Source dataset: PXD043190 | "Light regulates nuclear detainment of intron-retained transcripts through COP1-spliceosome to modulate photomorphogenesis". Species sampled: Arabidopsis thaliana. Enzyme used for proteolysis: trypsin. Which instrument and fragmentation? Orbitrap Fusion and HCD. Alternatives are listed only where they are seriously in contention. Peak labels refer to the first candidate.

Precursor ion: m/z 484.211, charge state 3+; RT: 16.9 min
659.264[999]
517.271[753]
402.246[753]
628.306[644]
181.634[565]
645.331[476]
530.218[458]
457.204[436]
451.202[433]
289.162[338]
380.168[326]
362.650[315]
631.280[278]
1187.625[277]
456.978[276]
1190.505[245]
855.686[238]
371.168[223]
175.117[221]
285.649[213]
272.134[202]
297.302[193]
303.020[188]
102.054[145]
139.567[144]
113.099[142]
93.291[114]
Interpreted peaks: 102.05 imm(E); 175.12 y1; 272.13 b2; 289.16 y2; 402.25 y3; 517.27 y4; 530.22 b4; 628.31 y5-NH3; 645.33 y5; 659.26 b5
Assignment: DREEEM(ox)QDLNR
Confidence in the match: secure
Bonds covered: 8 of 10; Residues whose order the peaks leave open: D1-R2